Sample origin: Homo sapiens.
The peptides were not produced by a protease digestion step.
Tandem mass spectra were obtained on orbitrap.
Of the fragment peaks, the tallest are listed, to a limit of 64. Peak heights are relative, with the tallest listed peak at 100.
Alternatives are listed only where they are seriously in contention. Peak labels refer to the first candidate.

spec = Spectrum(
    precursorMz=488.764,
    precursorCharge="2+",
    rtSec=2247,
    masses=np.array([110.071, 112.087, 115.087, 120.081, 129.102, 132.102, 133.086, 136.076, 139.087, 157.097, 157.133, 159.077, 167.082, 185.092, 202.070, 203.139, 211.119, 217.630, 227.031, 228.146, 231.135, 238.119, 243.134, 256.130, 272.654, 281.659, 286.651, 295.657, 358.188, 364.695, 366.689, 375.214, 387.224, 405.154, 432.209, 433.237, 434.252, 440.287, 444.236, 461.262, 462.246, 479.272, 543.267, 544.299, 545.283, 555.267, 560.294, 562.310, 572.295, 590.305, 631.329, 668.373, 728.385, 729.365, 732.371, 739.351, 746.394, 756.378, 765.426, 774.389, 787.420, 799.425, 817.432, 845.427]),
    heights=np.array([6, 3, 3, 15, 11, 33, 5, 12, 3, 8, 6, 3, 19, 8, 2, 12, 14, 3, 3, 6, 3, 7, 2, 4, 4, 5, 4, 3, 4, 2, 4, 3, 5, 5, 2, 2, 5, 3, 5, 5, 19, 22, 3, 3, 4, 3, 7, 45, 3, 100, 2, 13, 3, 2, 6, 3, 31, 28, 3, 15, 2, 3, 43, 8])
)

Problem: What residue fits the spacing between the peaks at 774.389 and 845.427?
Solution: The gap equals 71.038 and corresponds to alanine (A), which has a residue mass of 71.037.

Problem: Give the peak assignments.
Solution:
m/z 590.305: b5+
m/z 562.310: a5+
m/z 817.432: a8+
m/z 132.102: y1+
m/z 746.394: a7+
m/z 756.378: b7-H2O+
m/z 462.246: b4+
m/z 167.082: internal-PS-H2O
m/z 774.389: b7+
m/z 120.081: immonium F
m/z 211.119: b2-NH3+
m/z 203.139: y2+
m/z 185.092: internal-PS
m/z 845.427: b8+
m/z 157.097: internal-PS-CO
m/z 238.119: internal-PSA-H2O
m/z 228.146: b2+
m/z 434.252: a4+
m/z 387.224: y4+
m/z 444.236: b4-H2O+
m/z 256.130: internal-PSA
m/z 358.188: b3-NH3+
m/z 286.651: b5-H2O++
m/z 159.077: internal-SA
m/z 295.657: b5++
m/z 572.295: b5-H2O+
m/z 112.087: immonium R-NH3
m/z 375.214: b3+

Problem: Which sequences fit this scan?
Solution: ARFSQPSAL (firm)